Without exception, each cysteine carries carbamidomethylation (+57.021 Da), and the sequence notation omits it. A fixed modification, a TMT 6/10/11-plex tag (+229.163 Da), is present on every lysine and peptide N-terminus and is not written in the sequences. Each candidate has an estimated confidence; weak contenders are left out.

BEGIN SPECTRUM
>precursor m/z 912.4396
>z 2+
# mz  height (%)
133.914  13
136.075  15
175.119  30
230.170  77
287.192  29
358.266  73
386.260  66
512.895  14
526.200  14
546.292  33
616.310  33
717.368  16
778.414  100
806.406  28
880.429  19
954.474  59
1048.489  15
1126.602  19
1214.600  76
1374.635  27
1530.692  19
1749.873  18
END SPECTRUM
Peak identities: 175.119 (y(1)+), 616.310 (y(5)+), 717.368 (y(6)+), 287.192 (b(1)+), 386.260 (b(2)+), 546.292 (b(3)+), 806.406 (b(5)+), 358.266 (a(2)+), 778.414 (a(5)+), 136.075 (Imm-Y), 230.170 (intact tag)
Proposed sequence: GVCPYP(ox)GMTNQQAR
Chance of being right: 0.60
Lower-ranked matches: GVCPYPGM(ox)TNQQAR (0.35)
These differ only in where the modification sits.
Protein match: Tyrosine-protein kinase Fer (FER, P16591)
Protein positions: 757-770
Precursor neutral mass: 1822.865 Da

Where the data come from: Sample origin: Homo sapiens. Conditions of this sample: material: lysate mix of HEK293, K-562, HepG2 cells and placenta; method: kinobeads pull-down, TMT labelled. enzyme=trypsin.